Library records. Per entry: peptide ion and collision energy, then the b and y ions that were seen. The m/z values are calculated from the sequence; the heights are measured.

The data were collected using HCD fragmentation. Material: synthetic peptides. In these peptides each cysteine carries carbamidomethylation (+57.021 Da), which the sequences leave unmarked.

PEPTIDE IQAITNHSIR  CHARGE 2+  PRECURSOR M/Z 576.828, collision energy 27
(175.119;400) [y1]
(242.150;4700) [b2]
(288.203;100) [y2]
(313.187;3201) [b3]
(364.196;100) [y6 2+]
(375.235;500) [y3]
(420.738;500) [y7 2+]
(426.271;500) [b4]
(456.257;2500) [y8 2+]
(520.286;3301) [y9 2+]
(626.337;900) [y5]
(727.385;3999) [y6]
(778.421;200) [b7]
(840.469;2400) [y7]
(865.453;200) [b8]
(911.506;10000) [y8]
(978.537;100) [b9]
(1039.564;400) [y9]

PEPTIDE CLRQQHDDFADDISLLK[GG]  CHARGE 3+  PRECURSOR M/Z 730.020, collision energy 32
(261.156;6001) [y1]
(374.240;2900) [y2]
(412.203;500) [b6 2+]
(430.223;300) [b3]
(469.717;1000) [b7 2+]
(487.324;300) [y3]
(527.230;2700) [b8 2+]
(558.282;300) [b4]
(574.356;200) [y4]
(600.764;1500) [b9 2+]
(636.283;1400) [b10 2+]
(686.340;1300) [b5]
(693.796;2300) [b11 2+]
(751.310;10000) [b12 2+]
(807.852;1600) [b13 2+]
(823.399;700) [b6]
(851.368;2300) [b14 2+]
(907.910;500) [b15 2+]
(938.426;600) [b7]
(964.452;200) [b16 2+]
(988.531;100) [y8]
(1053.453;600) [b8]
(1200.521;200) [b9]
(1271.559;200) [b10]
(1501.612;300) [b12]

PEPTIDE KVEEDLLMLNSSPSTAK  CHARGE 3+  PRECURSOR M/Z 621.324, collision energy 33
(147.113;3333) [y1]
(218.150;968) [y2]
(228.171;430) [b2]
(319.198;537) [y3]
(406.230;537) [y4]
(414.229;430) [b7 2+]
(486.256;860) [b4]
(503.282;8278) [y5]
(590.314;3118) [y6]
(593.313;537) [b10 2+]
(601.283;2580) [b5]
(677.346;4299) [y7]
(714.367;6341) [b6]
(791.389;6772) [y8]
(822.911;430) [b15 2+]
(827.451;10000) [b7]
(904.473;3010) [y9]
(958.491;5480) [b8]
(1035.514;1398) [y10]

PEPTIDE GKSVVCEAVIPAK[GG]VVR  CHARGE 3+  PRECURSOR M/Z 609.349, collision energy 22
(175.119;200) [y1]
(186.124;600) [b2]
(372.224;100) [b4]
(380.687;100) [b7 2+]
(392.245;6802) [y6 2+]
(416.205;600) [b8 2+]
(448.787;1400) [y7 2+]
(465.739;1400) [b9 2+]
(471.293;300) [b5]
(522.281;900) [b10 2+]
(570.808;100) [b11 2+]
(615.394;300) [y4]
(631.323;100) [b6]
(678.377;100) [y11 2+]
(686.431;300) [y5]
(727.911;200) [y12 2+]
(760.366;200) [b7]
(783.484;10000) [y6]
(820.961;800) [y14 2+]
(831.403;1100) [b8]
(896.568;800) [y7]
(930.471;4600) [b9]
(995.636;200) [y8]
(1043.555;2500) [b10]

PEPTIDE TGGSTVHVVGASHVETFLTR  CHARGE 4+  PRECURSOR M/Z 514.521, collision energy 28
(159.076;1899) [b2]
(175.119;400) [y1]
(216.098;300) [b3]
(303.130;100) [b4]
(320.656;700) [b7 2+]
(370.190;100) [b8 2+]
(389.251;200) [y3]
(397.535;300) [b13 3+]
(501.772;900) [y8 2+]
(518.279;1801) [y14 3+]
(536.319;500) [y4]
(545.288;1400) [y9 2+]
(551.302;500) [y15 3+]
(556.278;100) [b17 3+]
(580.807;400) [y10 2+]
(584.985;600) [y16 3+]
(595.799;200) [b13 2+]
(609.317;1600) [y11 2+]
(613.995;1200) [y17 3+]
(627.655;300) [b19 3+]
(633.002;5601) [y18 3+]
(637.367;1500) [y5]
(652.010;10000) [y19 3+]
(658.852;2700) [y12 2+]
(708.386;2100) [y13 2+]
(766.409;3501) [y6]
(776.915;2200) [y14 2+]
(826.449;300) [y15 2+]
(865.478;1899) [y7]
(895.463;200) [b10]
(1002.537;300) [y8]

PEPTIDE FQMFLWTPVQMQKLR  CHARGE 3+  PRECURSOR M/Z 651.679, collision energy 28
(175.119;500) [y1]
(276.134;10000) [b2]
(288.203;200) [y2]
(402.231;300) [y6 2+]
(407.175;2000) [b3]
(416.298;300) [y3]
(451.766;100) [y7 2+]
(500.292;5000) [y8 2+]
(544.357;400) [y4]
(550.816;3401) [y9 2+]
(554.243;400) [b4]
(643.856;5098) [y10 2+]
(667.327;400) [b5]
(675.397;700) [y5]
(700.398;3401) [y11 2+]
(773.932;4500) [y12 2+]
(803.456;1100) [y6]
(839.452;8198) [y13 2+]
(853.407;200) [b6]
(902.524;400) [y7]
(903.481;500) [y14 2+]
(999.577;6299) [y8]
(1100.625;2200) [y9]
(1286.704;900) [y10]
(1399.788;100) [y11]

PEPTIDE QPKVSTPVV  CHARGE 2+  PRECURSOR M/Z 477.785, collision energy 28
(118.086;10000) [y1]
(217.155;1071) [y2]
(314.207;6963) [y3]
(369.711;4644) [b7 2+]
(419.245;1428) [b8 2+]
(641.362;3572) [b6]
(837.483;1964) [b8]

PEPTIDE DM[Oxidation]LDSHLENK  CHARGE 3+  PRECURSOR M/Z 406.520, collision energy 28
(147.113;6699) [y1]
(261.156;5801) [y2]
(263.070;4900) [b2]
(320.674;1700) [y5 2+]
(364.190;6802) [y6 2+]
(376.154;900) [b3]
(390.198;2400) [y3]
(421.704;8301) [y7 2+]
(478.246;10000) [y8 2+]
(503.282;5400) [y4]
(551.763;3501) [y9 2+]
(640.341;1400) [y5]
(727.373;2500) [y6]
(842.400;3501) [y7]

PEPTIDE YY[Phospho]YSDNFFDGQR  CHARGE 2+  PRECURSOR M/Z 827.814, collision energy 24
(175.119;1200) [y1]
(303.178;200) [y2]
(360.199;3000) [y3]
(407.100;10000) [b2]
(475.226;2900) [y4]
(570.164;3401) [b3]
(622.294;4199) [y5]
(624.768;500) [y10 2+]
(657.196;1400) [b4]
(746.282;400) [y11 2+]
(769.363;2400) [y6]
(772.223;1400) [b5]
(883.406;2200) [y7]
(886.266;800) [b6]
(998.433;2100) [y8]
(1033.334;1200) [b7]
(1085.465;4600) [y9]
(1180.402;500) [b8]
(1248.528;7500) [y10]
(1295.429;500) [b9]
(1480.509;100) [b11]
(1491.558;500) [y11]

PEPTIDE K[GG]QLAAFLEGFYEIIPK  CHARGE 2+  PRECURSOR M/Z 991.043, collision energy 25
(244.166;10000) [y2]
(357.250;2200) [y3]
(371.204;2100) [b2]
(484.288;4600) [b3]
(555.325;4399) [b4]
(599.376;1500) [y5]
(626.362;4800) [b5]
(756.380;3000) [b12 2+]
(762.440;1400) [y6]
(773.430;3201) [b6]
(812.922;2300) [b13 2+]
(886.515;1600) [b7]
(966.529;3101) [y8]
(1015.557;1899) [b8]
(1095.572;3101) [y9]
(1208.656;3701) [y10]
(1355.725;3501) [y11]
(1426.762;4199) [y12]
(1497.799;4900) [y13]
(1610.883;3601) [y14]
(1737.921;5298) [b14]

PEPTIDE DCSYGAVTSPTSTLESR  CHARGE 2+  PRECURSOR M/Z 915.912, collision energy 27
(175.119;1200) [y1]
(262.151;900) [y2]
(276.065;900) [b2]
(363.097;1500) [b3]
(391.194;1100) [y3]
(583.182;900) [b5]
(654.219;2200) [b6]
(753.287;600) [b7]
(890.458;6602) [y8]
(977.490;5200) [y9]
(1078.537;10000) [y10]
(1177.606;4900) [y11]
(1248.643;1400) [y12]
(1305.664;4299) [y13]
(1555.760;600) [y15]

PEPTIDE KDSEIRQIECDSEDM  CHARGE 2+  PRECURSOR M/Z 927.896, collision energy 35
(150.058;9374) [y1]
(244.129;7294) [b2]
(265.085;10000) [y2]
(331.161;1667) [b3]
(429.227;1250) [b7 2+]
(460.204;1876) [b4]
(485.769;1667) [b8 2+]
(550.291;3957) [b9 2+]
(573.288;2291) [b5]
(630.306;4583) [b10 2+]
(687.820;9166) [b11 2+]
(729.389;5834) [b6]
(731.336;3957) [b12 2+]
(756.217;834) [y6]
(795.857;3543) [b13 2+]
(853.370;7294) [b14 2+]
(857.448;6043) [b7]
(970.532;5834) [b8]
(1099.574;9583) [b9]
(1282.504;1459) [y10]
(1374.632;3543) [b11]
(1395.588;1250) [y11]

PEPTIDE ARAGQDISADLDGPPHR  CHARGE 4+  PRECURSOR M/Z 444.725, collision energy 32
(175.119;900) [y1]
(228.146;400) [b2]
(242.635;200) [b5 2+]
(253.645;300) [y4 2+]
(282.156;600) [y5 2+]
(299.183;100) [b3]
(300.148;700) [b6 2+]
(312.178;400) [y2]
(339.670;300) [y6 2+]
(356.204;500) [b4]
(356.690;200) [b7 2+]
(396.212;500) [y7 2+]
(400.206;200) [b8 2+]
(409.231;1400) [y3]
(453.725;700) [y8 2+]
(484.263;1300) [b5]
(489.244;600) [y9 2+]
(506.283;1801) [y4]
(532.760;800) [y10 2+]
(563.305;5498) [y5]
(599.290;10000) [b6]
(678.332;3301) [y6]
(712.374;400) [b7]
(791.416;900) [y7]
(906.443;1200) [y8]

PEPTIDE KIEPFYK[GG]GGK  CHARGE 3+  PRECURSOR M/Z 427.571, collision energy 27
(147.113;1200) [y1]
(204.134;1100) [y2]
(242.186;500) [b2]
(252.150;400) [y4 2+]
(261.156;10000) [y3]
(333.682;1200) [y5 2+]
(371.229;3999) [b3]
(407.216;300) [y6 2+]
(455.743;1600) [y7 2+]
(468.282;5498) [b4]
(503.294;9102) [y4]
(510.779;200) [b7 2+]
(520.264;200) [y8 2+]
(615.350;5000) [b5]
(666.357;5698) [y5]
(778.413;1000) [b6]
(813.425;500) [y6]
(910.478;300) [y7]